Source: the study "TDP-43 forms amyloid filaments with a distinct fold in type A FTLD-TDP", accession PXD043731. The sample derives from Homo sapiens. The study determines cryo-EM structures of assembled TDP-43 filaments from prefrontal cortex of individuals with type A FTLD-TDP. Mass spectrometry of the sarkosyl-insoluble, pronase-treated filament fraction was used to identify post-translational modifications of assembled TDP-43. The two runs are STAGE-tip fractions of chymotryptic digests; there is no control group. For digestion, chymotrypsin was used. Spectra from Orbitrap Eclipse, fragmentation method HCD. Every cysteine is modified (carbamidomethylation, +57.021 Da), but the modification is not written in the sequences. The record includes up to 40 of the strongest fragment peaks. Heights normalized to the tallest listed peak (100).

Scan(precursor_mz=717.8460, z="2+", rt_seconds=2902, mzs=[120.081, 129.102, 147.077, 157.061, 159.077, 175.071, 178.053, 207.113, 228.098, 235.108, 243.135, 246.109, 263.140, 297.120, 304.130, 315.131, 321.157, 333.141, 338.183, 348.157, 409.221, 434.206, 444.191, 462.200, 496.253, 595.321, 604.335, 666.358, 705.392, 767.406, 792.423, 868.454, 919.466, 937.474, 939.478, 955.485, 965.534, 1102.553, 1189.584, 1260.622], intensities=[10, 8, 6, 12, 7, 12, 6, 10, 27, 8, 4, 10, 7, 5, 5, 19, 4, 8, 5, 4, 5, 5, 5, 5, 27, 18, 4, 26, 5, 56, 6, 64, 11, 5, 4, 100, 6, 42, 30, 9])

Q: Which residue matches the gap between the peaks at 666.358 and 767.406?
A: The residue matching the gap of 101.048 is threonine (T), residue mass 101.048.

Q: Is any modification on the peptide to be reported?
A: None.

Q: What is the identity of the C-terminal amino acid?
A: Y (tyrosine).

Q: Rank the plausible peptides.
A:
  SSASFSTTAVSARY	99%

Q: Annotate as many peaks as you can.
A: 120.081 is F immonium, 147.077 is a2, 157.061 is b2-H2O, 159.077 is int SA, 175.071 is b2, 207.113 is int SF-CO, 228.098 is b3-H2O, 235.108 is int SF, 246.109 is b3, 315.131 is b4-H2O, 321.157 is y2-NH3, 333.141 is b4, 338.183 is y2, 409.221 is y3, 462.200 is b5-H2O, 496.253 is y4, 595.321 is y5, 666.358 is y6, 767.406 is y7, 868.454 is y8, 937.474 is y9-H2O, 955.485 is y9, 1102.553 is y10, 1189.584 is y11, 1260.622 is y12

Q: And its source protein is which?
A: Syntaxin-binding protein 1 (STXBP1, P61764), residues 506 to 519.

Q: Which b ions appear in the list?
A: b2, b3 and b4.

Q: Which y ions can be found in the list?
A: y2, y3, y4, y5, y6, y7, y8, y9, y10, y11 and y12.